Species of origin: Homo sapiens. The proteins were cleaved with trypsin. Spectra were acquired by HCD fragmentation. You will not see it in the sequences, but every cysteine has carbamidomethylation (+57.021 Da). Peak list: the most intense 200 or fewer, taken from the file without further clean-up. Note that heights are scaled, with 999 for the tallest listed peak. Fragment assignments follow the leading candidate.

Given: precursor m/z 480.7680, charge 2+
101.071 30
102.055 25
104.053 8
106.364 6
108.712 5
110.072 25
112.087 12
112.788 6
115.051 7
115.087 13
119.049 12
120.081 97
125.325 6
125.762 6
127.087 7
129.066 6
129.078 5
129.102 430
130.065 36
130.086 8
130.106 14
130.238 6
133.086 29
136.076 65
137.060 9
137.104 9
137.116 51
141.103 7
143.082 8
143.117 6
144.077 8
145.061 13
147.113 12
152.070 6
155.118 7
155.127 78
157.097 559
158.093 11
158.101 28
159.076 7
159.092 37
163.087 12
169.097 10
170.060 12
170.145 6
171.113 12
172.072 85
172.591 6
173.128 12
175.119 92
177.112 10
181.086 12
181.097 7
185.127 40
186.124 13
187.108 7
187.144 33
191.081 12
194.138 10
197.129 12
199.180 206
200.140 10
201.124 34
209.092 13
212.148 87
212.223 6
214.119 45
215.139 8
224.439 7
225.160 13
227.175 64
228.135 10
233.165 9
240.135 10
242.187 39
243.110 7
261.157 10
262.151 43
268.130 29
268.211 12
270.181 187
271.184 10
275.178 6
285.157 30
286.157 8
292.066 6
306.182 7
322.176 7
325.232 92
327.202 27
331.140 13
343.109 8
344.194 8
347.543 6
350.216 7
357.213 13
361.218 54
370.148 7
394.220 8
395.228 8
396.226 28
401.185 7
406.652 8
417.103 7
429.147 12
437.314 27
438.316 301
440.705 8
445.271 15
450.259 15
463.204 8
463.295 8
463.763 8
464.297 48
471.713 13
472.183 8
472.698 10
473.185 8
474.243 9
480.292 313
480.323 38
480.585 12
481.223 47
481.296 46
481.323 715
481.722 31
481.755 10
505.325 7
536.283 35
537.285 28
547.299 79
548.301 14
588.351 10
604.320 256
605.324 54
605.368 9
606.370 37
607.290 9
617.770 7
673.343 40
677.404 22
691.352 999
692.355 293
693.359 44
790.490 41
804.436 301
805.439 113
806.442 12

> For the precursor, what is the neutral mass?
959.521 Da, from (m/z − 1.00728) × 2.

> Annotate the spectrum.
112.087 Imm-R-NH3
129.102 a1
130.106 a1 isotope
145.061 internal SG
157.097 b1
158.093 y1-NH3
158.101 b1 isotope
159.092 Imm-W
169.097 internal VS-H2O
173.128 internal IS-CO
175.119 y1
187.108 internal VS
201.124 internal IS
242.187 a2
262.151 y2
270.181 b2
271.184 b2 isotope
286.157 internal WV
331.140 internal SGW
344.194 y3-NH3
357.213 b3
361.218 y3
396.226 b4-H2O
547.299 y4
548.301 y4 isotope
604.320 y5
605.324 y5 isotope
673.343 y6-H2O
691.352 y6
692.355 y6 isotope
693.359 y6 2nd isotope
804.436 y7
805.439 y7 isotope
806.442 y7 2nd isotope

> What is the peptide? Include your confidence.
* (+43.01)-LISGWVSR, confident

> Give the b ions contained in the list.
b1, b2 and b3.

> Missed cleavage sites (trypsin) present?
Missed sites: 0.

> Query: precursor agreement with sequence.
theoretical_mz=480.7667; error=+2.7 ppm.